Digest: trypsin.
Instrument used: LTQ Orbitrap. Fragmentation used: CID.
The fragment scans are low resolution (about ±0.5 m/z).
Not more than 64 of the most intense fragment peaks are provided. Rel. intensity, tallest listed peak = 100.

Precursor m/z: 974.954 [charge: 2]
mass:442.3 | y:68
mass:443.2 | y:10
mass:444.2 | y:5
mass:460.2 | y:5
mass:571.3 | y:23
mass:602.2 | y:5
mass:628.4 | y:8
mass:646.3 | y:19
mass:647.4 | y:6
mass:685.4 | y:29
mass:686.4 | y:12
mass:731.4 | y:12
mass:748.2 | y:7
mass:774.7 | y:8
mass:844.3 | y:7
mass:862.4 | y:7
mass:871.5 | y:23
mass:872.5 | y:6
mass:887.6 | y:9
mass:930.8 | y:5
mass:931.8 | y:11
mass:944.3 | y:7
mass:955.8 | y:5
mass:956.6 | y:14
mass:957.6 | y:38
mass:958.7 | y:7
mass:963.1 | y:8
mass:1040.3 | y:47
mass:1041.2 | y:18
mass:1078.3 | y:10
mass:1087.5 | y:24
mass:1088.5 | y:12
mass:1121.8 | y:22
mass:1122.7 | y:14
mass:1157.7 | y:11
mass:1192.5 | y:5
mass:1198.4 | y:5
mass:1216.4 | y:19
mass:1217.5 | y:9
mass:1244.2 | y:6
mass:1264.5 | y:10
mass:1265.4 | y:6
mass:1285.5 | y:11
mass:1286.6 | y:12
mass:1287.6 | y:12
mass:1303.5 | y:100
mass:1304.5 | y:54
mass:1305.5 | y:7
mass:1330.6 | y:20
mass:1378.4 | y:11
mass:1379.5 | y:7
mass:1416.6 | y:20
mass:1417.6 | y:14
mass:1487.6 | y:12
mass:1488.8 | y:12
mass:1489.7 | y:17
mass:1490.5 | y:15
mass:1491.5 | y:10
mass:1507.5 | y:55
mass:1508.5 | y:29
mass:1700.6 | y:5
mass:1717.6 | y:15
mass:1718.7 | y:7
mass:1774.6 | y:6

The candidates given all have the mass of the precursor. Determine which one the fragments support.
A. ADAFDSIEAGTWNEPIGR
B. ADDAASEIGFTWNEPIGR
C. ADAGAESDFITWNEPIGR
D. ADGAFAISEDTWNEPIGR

D
Match counts for b and y ions: 10 for A, 11 for B, 11 for C and 17 for D.

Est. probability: 99%
Fragment matches: 442.3 y4, 571.3 y5 +E, 685.4 y6 +N, 871.5 y7 +W, 1087.5 y9 +DT, 1216.4 y10 +E, 1303.5 y11 +S, 1416.6 y12 +I, 1487.6 y13 +A, 646.3 b7, 862.4 b9 +SE, 1078.3 b11 +DT, 1264.5 b12 +W, 1378.4 b13 +N, 1507.5 b14 +E, 1717.6 b16 +PI, 1774.6 b17 +G, 1198.4 y10-18, 1285.5 y11-18, 628.4 b7-18, 844.3 b9-18, 1700.6 b16-17, 443.2 y4+i, 647.4 b7+i, 686.4 y6+i, 872.5 y7+i, 1088.5 y9+i, 1217.5 y10+i, 1265.4 b12+i, 1304.5 y11+i, 1379.5 b13+i, 1417.6 y12+i, 1488.8 y13+i, 1508.5 b14+i, 1718.7 b16+i